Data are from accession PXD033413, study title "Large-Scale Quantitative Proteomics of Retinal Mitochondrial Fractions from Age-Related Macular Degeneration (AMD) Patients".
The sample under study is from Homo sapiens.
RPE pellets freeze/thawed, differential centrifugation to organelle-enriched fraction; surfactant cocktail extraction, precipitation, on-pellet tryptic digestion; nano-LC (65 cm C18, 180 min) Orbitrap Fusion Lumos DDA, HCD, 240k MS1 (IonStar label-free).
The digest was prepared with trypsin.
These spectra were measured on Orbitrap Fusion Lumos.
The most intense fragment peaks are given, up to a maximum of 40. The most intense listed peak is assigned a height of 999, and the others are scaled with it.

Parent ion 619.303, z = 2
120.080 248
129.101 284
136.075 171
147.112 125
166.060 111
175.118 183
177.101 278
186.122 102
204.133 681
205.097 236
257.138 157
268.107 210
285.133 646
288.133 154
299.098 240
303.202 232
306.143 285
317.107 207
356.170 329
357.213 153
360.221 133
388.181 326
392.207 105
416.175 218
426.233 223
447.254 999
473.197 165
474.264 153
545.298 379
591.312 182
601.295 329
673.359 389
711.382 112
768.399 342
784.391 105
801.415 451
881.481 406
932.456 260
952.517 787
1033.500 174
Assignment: GFTMQQAAS[Formyl]LR (0.85) / none of these (0.15)
PTMs: formylation on S9
Chemical formula: C52H84N16O17S
Calculated mass: 1236.5921 Da
Matched intensity: 30%
Protein match: Retinaldehyde-binding protein 1 (RLBP1, P12271)
Protein positions: 206-216
Precursor neutral mass: 1236.591 Da
Residues the ladder does not order: G1-F2, A8-L10
Peaks accounted for: 175.118 is y1+ | 474.264 is y4+ | 545.298 is y5+ | 673.359 is y6+ | 801.415 is y7+ | 932.456 is y8+ | 1033.500 is y9+ | 205.097 is b2+ | 306.143 is b3+ | 784.391 is y7-NH3+ | 392.207 is y7-H2O++ | 288.133 is b3-H2O+ | 177.101 is a2+ | 120.080 is immonium F